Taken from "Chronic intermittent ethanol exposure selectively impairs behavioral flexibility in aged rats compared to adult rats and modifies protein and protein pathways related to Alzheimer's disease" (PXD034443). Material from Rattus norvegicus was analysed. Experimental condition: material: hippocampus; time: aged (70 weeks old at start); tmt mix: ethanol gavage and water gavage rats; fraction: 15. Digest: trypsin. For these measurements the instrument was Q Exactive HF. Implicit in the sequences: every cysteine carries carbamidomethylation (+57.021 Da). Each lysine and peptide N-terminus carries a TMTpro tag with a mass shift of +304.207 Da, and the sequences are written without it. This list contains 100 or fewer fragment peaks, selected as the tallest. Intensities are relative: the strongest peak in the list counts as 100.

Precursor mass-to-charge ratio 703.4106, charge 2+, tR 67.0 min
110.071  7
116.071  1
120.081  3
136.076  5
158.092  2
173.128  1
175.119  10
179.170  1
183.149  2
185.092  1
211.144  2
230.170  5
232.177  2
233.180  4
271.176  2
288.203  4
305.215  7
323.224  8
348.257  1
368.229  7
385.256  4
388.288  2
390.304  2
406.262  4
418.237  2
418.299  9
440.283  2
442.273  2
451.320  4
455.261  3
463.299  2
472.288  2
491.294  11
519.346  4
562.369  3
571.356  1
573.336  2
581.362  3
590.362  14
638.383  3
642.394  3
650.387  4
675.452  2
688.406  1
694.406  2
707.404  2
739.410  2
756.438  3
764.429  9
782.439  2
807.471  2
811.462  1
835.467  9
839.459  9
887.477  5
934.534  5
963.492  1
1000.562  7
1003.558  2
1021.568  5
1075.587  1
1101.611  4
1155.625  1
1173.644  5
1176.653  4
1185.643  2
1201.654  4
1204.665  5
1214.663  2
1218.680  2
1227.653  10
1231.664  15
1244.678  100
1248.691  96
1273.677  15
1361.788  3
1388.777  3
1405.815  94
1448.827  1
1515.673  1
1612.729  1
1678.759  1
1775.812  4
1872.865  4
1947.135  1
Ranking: {"TLMNAVSPLR": 0.99}
Modified residues: only the fixed ones
Chemical formula: C55[13C]7H109N15[15N]2O17S
Calculated monoisotopic mass: 1404.8084 Da
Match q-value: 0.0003
Precursor neutral mass: 1404.807 Da
Peak labels:
| m/z | ion |
|---|---|
| 158.092 | y1-NH3 |
| 175.119 | y1 |
| 271.176 | y2-NH3 |
| 288.203 | y2 |
| 305.215 | cleaved tag |
| 368.229 | y3-NH3 |
| 385.256 | y3 |
| 406.262 | b1 |
| 455.261 | y4-NH3 |
| 472.288 | y4 |
| 519.346 | b2 |
| 571.356 | y5 |
| 642.394 | y6 |
| 650.387 | b3 |
| 694.406 | precursor-H2O^2+ |
| 739.410 | y7-NH3 |
| 756.438 | y7 |
| 764.429 | b4 |
| 807.471 | a5 |
| 835.467 | b5 |
| 887.477 | y8 |
| 934.534 | b6 |
| 1000.562 | y9 |
| 1003.558 | b7-H2O |
| 1021.568 | b7 |
| 1405.815 | precursor |